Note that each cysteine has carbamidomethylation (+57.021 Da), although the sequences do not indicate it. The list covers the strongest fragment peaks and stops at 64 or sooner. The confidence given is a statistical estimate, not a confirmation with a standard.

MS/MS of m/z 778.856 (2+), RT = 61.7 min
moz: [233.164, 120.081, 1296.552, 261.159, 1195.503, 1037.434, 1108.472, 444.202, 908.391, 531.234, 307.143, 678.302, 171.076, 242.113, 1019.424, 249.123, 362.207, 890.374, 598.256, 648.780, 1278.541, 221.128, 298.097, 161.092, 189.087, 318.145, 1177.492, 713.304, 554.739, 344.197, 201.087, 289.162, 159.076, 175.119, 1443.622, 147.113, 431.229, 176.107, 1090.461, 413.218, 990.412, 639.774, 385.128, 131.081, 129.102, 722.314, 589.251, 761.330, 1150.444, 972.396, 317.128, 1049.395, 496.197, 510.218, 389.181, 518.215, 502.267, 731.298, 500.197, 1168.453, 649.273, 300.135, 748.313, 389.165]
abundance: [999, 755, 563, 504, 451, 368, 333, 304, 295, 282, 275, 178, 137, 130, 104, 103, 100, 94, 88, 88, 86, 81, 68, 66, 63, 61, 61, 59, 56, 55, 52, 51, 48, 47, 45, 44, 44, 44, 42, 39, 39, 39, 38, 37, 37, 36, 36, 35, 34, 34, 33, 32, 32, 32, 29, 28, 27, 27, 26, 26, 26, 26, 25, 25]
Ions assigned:
y(1)	147.11
y(2)	307.14
y(3)	444.20
y(4)	531.23
y(5)	678.30
y(7)	908.39
y(8)	1037.43
y(9)	1108.47
y(9)++	554.74
y(10)	1195.50
y(10)++	598.26
y(11)	1296.55
y(11)++	648.78
y(12)	1443.62
y(12)++	722.31
b(2)	261.16
b(3)	362.21
y(1)-H2O	129.10
y(7)-H2O	890.37
y(8)-H2O	1019.42
y(8)-H2O++	510.22
y(9)-H2O	1090.46
y(10)-H2O	1177.49
y(10)-H2O++	589.25
y(11)-H2O	1278.54
y(11)-H2O++	639.77
y(12)-H2O++	713.30
b(3)-H2O	344.20
b(4)-H2O	431.23
b(5)-H2O	502.27
a(2)	233.16
internal SA-CO	131.08
internal SA	159.08
internal TS-CO	161.09
internal TS-H2O	171.08
internal TS	189.09
internal AE	201.09
internal FT-CO	221.13
internal FT	249.12
internal HC	298.10
internal SHC	385.13
internal TSAE	389.17
F immonium	120.08
Assignment: LFTSAEETFSHCK - 0.99
PTMs: only the fixed ones
Formula: C68H101N17O23S
Theoretical neutral mass: 1555.6977 Da
Share of listed intensity explained: 90%
Cleavages seen: 11 of 12
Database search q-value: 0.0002
From protein: Protein arginine N-methyltransferase 3 (PRMT3, O60678)
Protein positions: 56-68

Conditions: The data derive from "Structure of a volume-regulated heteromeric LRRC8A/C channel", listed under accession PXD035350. The study covers Homo sapiens and Mus musculus. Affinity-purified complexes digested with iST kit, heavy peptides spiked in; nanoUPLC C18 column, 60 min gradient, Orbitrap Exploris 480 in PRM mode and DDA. Proteins were subjected to digestion with trypsin. Spectra from Orbitrap Exploris 480.